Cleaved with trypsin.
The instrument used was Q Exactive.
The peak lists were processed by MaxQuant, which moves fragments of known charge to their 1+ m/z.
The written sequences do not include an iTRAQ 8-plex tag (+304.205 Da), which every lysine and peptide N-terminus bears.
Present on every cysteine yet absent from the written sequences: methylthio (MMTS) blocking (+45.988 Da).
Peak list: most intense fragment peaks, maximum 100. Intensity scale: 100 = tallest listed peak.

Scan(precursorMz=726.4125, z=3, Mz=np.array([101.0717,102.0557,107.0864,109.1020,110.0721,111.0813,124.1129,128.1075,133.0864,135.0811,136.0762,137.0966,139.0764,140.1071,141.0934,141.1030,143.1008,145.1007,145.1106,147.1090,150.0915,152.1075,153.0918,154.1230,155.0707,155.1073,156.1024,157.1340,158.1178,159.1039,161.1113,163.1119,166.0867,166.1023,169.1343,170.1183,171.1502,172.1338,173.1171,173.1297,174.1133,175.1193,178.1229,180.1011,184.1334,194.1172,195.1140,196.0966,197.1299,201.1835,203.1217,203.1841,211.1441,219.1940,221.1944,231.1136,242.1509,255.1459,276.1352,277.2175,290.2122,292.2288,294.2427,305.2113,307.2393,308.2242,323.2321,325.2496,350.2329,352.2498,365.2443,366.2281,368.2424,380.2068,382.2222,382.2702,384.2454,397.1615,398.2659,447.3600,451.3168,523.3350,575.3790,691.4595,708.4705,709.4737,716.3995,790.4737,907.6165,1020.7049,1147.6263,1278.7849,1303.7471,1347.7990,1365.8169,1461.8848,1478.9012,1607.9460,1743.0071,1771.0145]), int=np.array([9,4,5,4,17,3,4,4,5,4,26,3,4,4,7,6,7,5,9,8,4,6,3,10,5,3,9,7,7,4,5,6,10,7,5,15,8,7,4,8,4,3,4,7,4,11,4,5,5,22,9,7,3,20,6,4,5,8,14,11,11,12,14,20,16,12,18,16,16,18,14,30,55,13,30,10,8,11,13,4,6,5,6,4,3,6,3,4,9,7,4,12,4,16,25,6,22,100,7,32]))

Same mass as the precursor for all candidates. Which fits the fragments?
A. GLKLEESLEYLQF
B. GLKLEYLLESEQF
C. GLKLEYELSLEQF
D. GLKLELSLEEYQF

Option A: GLKLEESLEYLQF. b and y ions matched to peaks: 9 for A, 4 for B, 4 for C and 4 for D.

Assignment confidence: very strong, 99%
Annotated peaks: 166.0867 is y(1)+, 907.6165 is b(3)+, 1020.7049 is b(4)+, 575.3790 is b(5)++, 1278.7849 is b(6)+, 1365.8169 is b(7)+, 1478.9012 is b(8)+, 1607.9460 is b(9)+, 1771.0145 is b(10)+, 276.1352 is y(2)-H2O+, 1347.7990 is b(7)-H2O+, 1461.8848 is b(8)-NH3+, 1743.0071 is a(10)+, 101.0717 is Imm-Q, 102.0557 is Imm-E, 136.0762 is Imm-Y, 305.2113 is tag ion